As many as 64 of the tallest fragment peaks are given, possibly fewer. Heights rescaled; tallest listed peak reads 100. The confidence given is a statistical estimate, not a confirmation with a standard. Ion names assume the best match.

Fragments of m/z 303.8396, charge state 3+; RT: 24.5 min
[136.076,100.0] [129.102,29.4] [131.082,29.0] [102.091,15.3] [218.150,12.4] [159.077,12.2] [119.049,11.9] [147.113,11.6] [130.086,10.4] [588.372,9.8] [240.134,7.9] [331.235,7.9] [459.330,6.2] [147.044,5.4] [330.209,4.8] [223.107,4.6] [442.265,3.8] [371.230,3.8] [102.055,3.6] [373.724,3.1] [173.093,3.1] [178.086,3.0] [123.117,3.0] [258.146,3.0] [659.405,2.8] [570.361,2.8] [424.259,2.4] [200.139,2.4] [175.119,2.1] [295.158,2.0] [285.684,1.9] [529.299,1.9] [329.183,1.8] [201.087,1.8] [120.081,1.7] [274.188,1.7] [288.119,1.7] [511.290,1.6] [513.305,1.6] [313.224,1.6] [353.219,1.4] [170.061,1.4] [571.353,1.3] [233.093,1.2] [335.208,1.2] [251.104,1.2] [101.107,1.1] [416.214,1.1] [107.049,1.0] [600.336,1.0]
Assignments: 136.08 Y immonium; 129.10 y1-H2O; 131.08 internal SA-CO; 218.15 y2; 159.08 internal SA; 147.11 y1; 130.09 y1-NH3; 588.37 y5; 240.13 internal EK-H2O; 331.24 y3; 459.33 y4; 330.21 y6²⁺; 223.11 a2; 442.27 internal AEKI; 371.23 internal EKI; 102.06 E immonium; 373.72 y7²⁺; 173.09 internal AE-CO; 258.15 internal EK; 659.41 y6; 570.36 y5-H2O; 200.14 y2-H2O; 285.68 y5-H2O²⁺; 329.18 internal AEK; 201.09 internal AE; 288.12 internal SAE; 313.22 y3-H2O; 353.22 internal EKI-H2O; 233.09 b2-H2O; 251.10 b2; 101.11 K immonium; 416.21 internal SAEK
Putative IDs: {"YSAEKIAK": 0.99}
Mods: none; Monoisotopic mass: 908.4967 Da; Precursor mass error: +0.3 ppm; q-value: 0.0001; Stretches of unproven order: none

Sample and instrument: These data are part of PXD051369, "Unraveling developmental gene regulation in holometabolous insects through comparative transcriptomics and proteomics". The sample was obtained from Bombyx mori. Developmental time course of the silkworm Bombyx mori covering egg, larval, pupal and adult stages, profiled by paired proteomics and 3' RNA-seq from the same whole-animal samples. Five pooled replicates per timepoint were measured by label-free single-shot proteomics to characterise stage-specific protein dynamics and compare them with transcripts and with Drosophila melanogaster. Sample details: material: whole animal; time: egg, freshly laid (white); stage: egg. The enzyme used for digestion was trypsin. These are HCD spectra acquired on Orbitrap Exploris 480.